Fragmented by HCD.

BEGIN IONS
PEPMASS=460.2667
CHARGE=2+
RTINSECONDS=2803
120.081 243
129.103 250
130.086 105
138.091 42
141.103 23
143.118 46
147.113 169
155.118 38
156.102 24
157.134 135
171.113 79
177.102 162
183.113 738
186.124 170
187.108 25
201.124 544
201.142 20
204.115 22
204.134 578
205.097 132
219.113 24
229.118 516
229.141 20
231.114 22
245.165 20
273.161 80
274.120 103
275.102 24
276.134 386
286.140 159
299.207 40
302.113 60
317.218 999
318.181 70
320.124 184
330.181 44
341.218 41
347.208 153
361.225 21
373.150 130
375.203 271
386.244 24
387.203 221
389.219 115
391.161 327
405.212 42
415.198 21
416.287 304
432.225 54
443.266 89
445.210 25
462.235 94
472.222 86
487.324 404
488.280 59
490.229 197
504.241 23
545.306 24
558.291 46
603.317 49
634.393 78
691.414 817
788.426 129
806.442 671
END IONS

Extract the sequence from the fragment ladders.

At charge 2+, a precursor m/z of 460.2667 gives a neutral mass of 918.519 Da.

y ladder from the C-terminus, baseline water + proton = 19.018:
y1 147.113: +128.095 = K
y2 204.134: +57.021 = G
y3 317.218: +113.084 = L/I
y4 416.287: +99.069 = V
y5 487.324: +71.037 = A
y6 634.393: +147.069 = F
y7 691.414: +57.021 = G
y8 806.442: +115.028 = D
End of the y ladder to MH+: 113.08 = L/I

b ions: N-terminus first, starting mass one proton (1.007):
b2 229.118: +228.111 = perhaps D + L/I, or E + V, or M + P (order unknown)
b3 286.140: +57.022 = G
b5 504.241: +218.101 = perhaps A + F (order unknown)
b6 603.317: +99.076 = V
Between the last b ion and the whole peptide (MH+ - H2O): 298.20 = an open gap

This spectrum was matched to IDGFAVLGK, which has a computed mass of 918.517 Da. Caveat: nothing in these steps tells L from I.

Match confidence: firm, 99%
Peaks accounted for:
* 317.22 = y3
* 691.41 = y7
* 806.44 = y8
* 204.13 = y2
* 201.12 = a2
* 229.12 = b2
* 487.32 = y5
* 276.13 = internal GFA
* 391.16 = internal DGFA
* 416.29 = y4
* 375.20 = internal GFAV
* 129.10 = y1-H2O
* 120.08 = imm F
* 320.12 = internal DGF
* 186.12 = y2-H2O
* 147.11 = y1
* 177.10 = internal GF-CO
* 286.14 = b3
* 205.10 = internal GF
* 788.43 = y8-H2O
* 130.09 = y1-NH3
* 171.11 = internal AV
* 634.39 = y6
* 318.18 = internal FAV
* 603.32 = b6
* 143.12 = internal AV-CO
* 341.22 = internal AVLG
* 299.21 = y3-H2O
* 187.11 = y2-NH3
* 219.11 = internal FA
* 504.24 = b5
* 415.20 = b4-H2O